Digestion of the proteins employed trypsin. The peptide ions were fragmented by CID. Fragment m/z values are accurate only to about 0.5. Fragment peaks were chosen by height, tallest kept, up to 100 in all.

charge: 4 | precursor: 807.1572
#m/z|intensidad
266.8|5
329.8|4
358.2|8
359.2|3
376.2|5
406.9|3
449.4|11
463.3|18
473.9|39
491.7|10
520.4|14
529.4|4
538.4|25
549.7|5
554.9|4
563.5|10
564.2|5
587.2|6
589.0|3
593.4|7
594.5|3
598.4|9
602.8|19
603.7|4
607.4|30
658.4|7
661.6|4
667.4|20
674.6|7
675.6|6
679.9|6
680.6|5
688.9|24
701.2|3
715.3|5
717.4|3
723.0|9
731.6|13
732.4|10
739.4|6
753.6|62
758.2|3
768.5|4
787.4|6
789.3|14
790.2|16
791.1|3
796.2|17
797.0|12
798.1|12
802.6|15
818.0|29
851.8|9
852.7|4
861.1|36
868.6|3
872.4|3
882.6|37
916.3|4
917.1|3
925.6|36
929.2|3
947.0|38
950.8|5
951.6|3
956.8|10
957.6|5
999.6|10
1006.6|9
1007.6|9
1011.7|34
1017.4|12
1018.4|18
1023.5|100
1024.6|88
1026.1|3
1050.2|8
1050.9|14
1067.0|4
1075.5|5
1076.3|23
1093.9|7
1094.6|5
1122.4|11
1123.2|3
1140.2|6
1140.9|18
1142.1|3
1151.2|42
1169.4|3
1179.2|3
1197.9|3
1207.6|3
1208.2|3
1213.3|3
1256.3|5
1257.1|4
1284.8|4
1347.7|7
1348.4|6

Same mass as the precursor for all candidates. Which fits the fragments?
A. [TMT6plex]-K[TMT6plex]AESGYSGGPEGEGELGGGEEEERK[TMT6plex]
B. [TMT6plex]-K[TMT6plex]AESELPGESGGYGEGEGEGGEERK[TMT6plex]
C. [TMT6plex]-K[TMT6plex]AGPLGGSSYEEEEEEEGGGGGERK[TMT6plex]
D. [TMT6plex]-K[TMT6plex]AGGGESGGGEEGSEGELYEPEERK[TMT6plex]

C.

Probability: 0.99
Peak labels: {"b3 2+ or y1-H2O": 358.2, "y1": 376.2, "b5 2+": 463.3, "y8 2+": 473.9, "b7 2+": 520.4, "y9 2+": 538.4, "y10 2+": 602.8, "b9 2+": 607.4, "b2": 658.4, "y11 2+": 667.4, "b10 2+": 688.9, "y12-H2O 2+": 723.0, "b11 2+": 753.6, "y13 2+": 796.2, "precursor-H2O 4+": 802.6, "b12 2+": 818.0, "y14 2+": 861.1, "b13 2+": 882.6, "y15 2+ or b5": 925.6, "b14 2+": 947.0, "b15 2+": 1011.7, "y17 2+": 1050.9, "y9": 1075.5, "b16 2+": 1076.3, "y19 2+": 1122.4, "b17 2+": 1140.9, "y20 2+": 1151.2, "y21 2+": 1207.6, "y22 2+": 1256.3, "y23 2+": 1284.8, "b23 2+": 1347.7}